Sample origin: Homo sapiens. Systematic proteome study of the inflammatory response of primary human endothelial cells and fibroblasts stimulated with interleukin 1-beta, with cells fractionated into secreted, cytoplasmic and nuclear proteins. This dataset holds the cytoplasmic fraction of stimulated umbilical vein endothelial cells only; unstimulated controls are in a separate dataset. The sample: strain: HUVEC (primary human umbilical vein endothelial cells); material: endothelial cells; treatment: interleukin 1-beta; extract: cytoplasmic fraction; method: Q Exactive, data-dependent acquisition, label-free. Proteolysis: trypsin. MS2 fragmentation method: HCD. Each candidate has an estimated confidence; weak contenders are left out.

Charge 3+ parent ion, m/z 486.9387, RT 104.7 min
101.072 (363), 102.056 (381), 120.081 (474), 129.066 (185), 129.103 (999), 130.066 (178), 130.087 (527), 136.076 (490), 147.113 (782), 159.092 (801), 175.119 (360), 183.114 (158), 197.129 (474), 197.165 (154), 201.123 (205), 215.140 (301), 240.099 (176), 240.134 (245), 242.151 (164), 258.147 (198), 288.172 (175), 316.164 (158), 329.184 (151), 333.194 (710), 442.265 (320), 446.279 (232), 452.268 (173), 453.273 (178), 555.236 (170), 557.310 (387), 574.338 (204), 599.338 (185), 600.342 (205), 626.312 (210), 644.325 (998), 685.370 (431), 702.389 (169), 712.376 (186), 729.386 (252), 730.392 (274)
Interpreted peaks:
y1 147.11
y2 333.19
y3 446.28
y4 574.34
y5 702.39
b2 258.15
b3 329.18
b4 442.27
b6 644.33
y1-H2O 129.10
y1-NH3 130.09
y2-NH3 316.16
y4-NH3 557.31
y5-NH3 685.37
b2-H2O 240.13
b6-H2O 626.31
IS-H2O internal 183.11
IS internal 201.12
LQ internal 242.15
Imm-Q 101.07
Imm-E 102.06
Imm-W 159.09
Peptide call: KEAISDLQQLWK [very strong]
Modifications: none; Share of listed intensity explained: 66%; Cleavages seen: 9 of 11; From protein: Signal recognition particle subunit SRP72 (SRP72, O76094); Location: 464-475